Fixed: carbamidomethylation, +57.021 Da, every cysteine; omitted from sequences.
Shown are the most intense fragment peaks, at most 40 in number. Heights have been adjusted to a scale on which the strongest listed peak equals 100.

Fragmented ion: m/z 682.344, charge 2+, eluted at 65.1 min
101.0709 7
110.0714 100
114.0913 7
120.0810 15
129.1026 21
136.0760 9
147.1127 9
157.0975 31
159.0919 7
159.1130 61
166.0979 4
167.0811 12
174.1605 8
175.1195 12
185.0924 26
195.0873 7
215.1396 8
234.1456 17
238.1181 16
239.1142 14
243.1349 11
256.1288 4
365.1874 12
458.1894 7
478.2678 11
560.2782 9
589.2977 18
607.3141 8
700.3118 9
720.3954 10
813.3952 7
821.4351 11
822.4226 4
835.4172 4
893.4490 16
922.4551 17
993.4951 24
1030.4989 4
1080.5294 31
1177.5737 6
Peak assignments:
- 129.1026: y1-H2O
- 147.1127: y1
- 159.1130: a2
- 234.1456: y2
- 238.1181: PSA-H2O internal
- 256.1288: PSA internal
- 365.1874: y3
- 458.1894: PSASD internal
- 478.2678: y4
- 589.2977: y11^2
- 607.3141: y5
- 720.3954: y6
- 835.4172: y7
- 922.4551: y8
- 993.4951: y9
- 1080.5294: y10
- 1177.5737: y11
Likeliest peptide: SVPSASDLELMSK [99%]
PTMs: none; Monoisotopic mass: 1362.6701 Da; Explained intensity: 45%; Backbone bonds with an ion: 11 of 12; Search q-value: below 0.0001; Protein's organism: Toxoplasma gondii; Observed mass: 1362.673 Da; Stretches of unproven order: S1-V2

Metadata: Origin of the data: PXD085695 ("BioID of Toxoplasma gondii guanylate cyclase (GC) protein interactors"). Taxonomy: Toxoplasma gondii RH. The protease used was trypsin. What were the spectra measured on? Q Exactive.